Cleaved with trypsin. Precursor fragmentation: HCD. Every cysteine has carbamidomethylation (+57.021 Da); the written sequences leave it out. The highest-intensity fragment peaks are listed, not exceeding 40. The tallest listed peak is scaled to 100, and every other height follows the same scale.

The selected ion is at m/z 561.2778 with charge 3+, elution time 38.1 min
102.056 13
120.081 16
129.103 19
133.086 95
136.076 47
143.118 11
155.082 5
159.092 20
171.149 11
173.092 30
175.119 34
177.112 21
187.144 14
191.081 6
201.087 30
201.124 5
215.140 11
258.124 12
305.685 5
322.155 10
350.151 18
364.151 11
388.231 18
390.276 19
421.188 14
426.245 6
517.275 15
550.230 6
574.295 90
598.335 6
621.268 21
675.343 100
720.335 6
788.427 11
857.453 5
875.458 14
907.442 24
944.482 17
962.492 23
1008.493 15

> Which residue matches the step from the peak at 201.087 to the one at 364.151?
A difference of 163.064 is observed; it matches tyrosine (Y), residue mass 163.063.

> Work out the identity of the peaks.
102.06 imm. E
136.08 imm. Y
159.09 imm. W
173.09 a2
175.12 y1
187.14 int(LT-CO)
201.09 b2
201.12 int(SL)
215.14 int(LT)
258.12 int(WA)
322.16 int(YW-CO)
350.15 int(YW)
364.15 b3
388.23 y3
421.19 int(YWA)
517.28 y4
550.23 b4
574.30 y5
621.27 b5
675.34 y6
720.34 b6
788.43 y7
857.45 y8-H2O
875.46 y8
944.48 y9-H2O
962.49 y9

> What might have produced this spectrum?
* AEYWAVSSLTGENVR - 99%

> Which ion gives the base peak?
The ion observed at m/z 675.343 is y6. It represents the last 6 residues (TGENVR), charge 1+.